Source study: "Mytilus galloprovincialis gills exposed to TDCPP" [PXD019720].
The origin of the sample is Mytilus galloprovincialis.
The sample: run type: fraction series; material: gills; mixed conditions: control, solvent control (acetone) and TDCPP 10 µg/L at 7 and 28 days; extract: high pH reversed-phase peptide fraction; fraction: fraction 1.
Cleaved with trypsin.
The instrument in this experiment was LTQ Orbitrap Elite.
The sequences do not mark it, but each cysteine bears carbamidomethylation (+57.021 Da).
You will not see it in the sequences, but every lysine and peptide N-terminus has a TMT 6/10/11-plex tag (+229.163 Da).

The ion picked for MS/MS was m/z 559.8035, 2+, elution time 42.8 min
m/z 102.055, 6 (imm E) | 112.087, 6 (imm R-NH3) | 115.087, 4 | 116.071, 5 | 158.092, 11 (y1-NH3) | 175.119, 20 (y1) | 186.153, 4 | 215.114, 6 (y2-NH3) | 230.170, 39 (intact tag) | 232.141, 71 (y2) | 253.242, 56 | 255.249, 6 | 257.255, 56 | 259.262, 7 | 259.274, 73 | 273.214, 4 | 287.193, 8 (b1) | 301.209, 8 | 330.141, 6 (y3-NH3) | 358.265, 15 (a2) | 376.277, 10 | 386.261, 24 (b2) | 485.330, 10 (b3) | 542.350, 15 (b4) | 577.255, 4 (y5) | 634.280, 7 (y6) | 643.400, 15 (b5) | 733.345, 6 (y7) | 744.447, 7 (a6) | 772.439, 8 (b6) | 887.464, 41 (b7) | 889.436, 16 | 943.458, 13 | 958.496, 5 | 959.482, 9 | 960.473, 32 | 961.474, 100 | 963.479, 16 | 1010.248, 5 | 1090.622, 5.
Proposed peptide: GVVGTEN(+0.98)GR
Estimated confidence: very high, 99%
Next best: -
Modifications: deamidation on N7
Calculated monoisotopic mass: 1117.5930 Da
Precursor mass error: -0.5 ppm
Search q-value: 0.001
Organism: Mytilus galloprovincialis
Precursor neutral mass: 1117.592 Da
Order taken from the database: none